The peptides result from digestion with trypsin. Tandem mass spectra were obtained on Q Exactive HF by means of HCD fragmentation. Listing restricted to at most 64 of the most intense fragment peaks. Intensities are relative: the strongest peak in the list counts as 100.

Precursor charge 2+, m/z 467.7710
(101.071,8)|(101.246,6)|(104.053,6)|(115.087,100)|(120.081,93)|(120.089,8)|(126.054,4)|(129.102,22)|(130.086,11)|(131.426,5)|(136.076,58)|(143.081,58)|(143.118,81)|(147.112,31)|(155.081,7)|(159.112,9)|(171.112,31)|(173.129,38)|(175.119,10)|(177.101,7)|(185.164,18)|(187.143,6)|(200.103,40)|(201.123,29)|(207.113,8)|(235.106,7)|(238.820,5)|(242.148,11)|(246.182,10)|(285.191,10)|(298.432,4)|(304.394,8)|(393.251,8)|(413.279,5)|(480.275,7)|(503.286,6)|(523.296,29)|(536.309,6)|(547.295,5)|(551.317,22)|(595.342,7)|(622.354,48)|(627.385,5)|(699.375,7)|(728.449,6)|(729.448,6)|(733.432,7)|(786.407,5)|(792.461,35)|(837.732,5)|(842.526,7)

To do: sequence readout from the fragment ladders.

The 2+ precursor at m/z 467.7710 corresponds to a neutral mass of 933.527 Da.

y ladder from the C-terminus, baseline water + proton = 19.018:
y1 147.112: +128.094 = K
y2 246.182: +99.070 = V
y3 393.251: +147.069 = F
y4 480.275: +87.024 = S
y5 551.317: +71.042 = A
y6 622.354: +71.037 = A
y8 792.461: +170.107 = a gap that could be A + V, or G + L/I
Whole peptide (MH+) minus the last y ion: 142.07 = maybe A + A

Take a proton (1.007) as the start and read the b series from the N-terminus:
b2 143.081: +142.074 = maybe A + A
b3 200.103: +57.022 = G

The complement of y 622.354 lies 113.09 from b 200.103: L/I

These steps get as far as [142.074 Da]GLAASFVK, leaving the gaps open. L = Leu or Ile.

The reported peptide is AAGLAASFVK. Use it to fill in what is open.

- AA: calculated 142.074, observed 142.074
The peptide's calculated mass is 933.528 Da.

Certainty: very high, 99%
Peaks accounted for:
115.087 → a2
120.081 → imm. F
143.118 → int GL-28
143.081 → b2
622.354 → y6
200.103 → b3
792.461 → y8
147.112 → y1
171.112 → int GL
551.317 → y5
129.102 → y1-18
130.086 → y1-17
242.148 → int AGL
246.182 → y2
393.251 → y3
207.113 → int SF-28
480.275 → y4
235.106 → int SF